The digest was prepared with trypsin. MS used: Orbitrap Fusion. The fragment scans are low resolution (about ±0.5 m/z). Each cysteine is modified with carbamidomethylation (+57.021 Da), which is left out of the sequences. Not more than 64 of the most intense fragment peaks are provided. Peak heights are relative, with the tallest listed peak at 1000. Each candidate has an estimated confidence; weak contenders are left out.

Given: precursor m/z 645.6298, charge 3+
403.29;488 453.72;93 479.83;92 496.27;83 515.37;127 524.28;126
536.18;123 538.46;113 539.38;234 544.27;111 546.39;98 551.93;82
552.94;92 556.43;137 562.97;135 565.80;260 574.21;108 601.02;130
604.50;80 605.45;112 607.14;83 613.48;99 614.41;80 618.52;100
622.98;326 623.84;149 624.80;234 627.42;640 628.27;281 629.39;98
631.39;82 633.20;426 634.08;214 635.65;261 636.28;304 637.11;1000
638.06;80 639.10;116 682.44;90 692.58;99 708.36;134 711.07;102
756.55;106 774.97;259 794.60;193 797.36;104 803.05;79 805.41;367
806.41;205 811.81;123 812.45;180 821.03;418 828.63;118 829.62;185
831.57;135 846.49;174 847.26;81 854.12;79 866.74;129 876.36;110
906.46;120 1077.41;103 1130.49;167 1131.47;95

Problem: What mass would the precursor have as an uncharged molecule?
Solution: 1933.868 Da, the result of (m/z minus 1.00728) times 3.

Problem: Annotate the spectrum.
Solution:
y4 524.28
y5 +L 637.11
y6 +A 708.36
y7 +P 805.41
y7 2+ 403.29
y8 +T 906.46
y8 2+ 453.72
y13 2+ 756.55
y14 2+ +E 821.03
b7 2+ 479.83
b8 2+ +A 515.37
b9 +T 1130.49
b9 2+ 565.80
y5 isotope 638.06
y7 isotope 806.41
b9 isotope 1131.47

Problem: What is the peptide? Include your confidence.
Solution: FM(+15.99)EYFHSATPALEYGR
Confidence: 0.99
Could also be: none in contention

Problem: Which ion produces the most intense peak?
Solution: m/z 637.11: y5, the last 5 residues (LEYGR), charge 1+.

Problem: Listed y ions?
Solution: y4, y5, y6, y7, y8, y13 and y14.